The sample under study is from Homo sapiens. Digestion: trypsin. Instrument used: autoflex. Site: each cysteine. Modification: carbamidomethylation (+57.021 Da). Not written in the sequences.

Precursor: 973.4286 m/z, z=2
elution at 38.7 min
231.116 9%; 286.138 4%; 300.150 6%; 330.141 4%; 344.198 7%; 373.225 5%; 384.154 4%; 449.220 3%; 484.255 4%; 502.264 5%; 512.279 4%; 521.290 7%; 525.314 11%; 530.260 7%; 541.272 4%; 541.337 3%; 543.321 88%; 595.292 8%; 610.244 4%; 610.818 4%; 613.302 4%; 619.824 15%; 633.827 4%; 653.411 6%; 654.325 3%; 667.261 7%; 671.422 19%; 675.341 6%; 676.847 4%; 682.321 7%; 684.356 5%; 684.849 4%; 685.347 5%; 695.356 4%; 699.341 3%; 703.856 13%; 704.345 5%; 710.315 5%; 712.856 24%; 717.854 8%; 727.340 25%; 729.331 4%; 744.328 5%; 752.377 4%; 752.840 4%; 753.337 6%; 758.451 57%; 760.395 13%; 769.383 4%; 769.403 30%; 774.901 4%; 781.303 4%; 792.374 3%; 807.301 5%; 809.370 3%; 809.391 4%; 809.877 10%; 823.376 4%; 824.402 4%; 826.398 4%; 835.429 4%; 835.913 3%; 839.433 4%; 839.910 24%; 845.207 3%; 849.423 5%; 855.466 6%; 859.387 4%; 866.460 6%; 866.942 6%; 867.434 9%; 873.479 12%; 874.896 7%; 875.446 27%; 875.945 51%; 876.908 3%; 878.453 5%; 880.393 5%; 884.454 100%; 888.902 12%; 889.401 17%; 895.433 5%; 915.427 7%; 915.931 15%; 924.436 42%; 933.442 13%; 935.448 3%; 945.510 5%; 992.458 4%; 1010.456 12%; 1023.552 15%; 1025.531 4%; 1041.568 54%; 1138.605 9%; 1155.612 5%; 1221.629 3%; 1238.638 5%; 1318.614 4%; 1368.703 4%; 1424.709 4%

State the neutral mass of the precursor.
Taking the proton mass 1.00728 off the m/z and then multiplying by 2 gives 1944.843 Da.

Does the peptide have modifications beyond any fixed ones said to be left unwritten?
Yes, as follows: phosphorylation on T6 and phosphorylation on S11.

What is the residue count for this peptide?
17 residues in total.

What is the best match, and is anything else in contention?
- VMLGET[+79.9663]NPADS[+79.9663]KPGTIR (0.99)

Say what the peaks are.
543.321 is y5, 231.116 is b2, 344.198 is b3, 530.260 is b5, 525.314 is y5-H2O, 855.466 is y8-H3PO4, 1023.552 is y10-H3PO4, 512.279 is y10-H3PO4^2+, 1318.614 is y12-H3PO4, 752.840 is y14-H3PO4^2+, 874.896 is y16-H3PO4^2+, 613.302 is b6-H3PO4, 727.340 is b7-H3PO4, 807.301 is b7-H2O, 895.433 is b9-H3PO4, 1010.456 is b10-H3PO4, 502.264 is a5, 924.436 is p-H3PO4^2+, 753.337 is y14-H3PO4^2+ M+1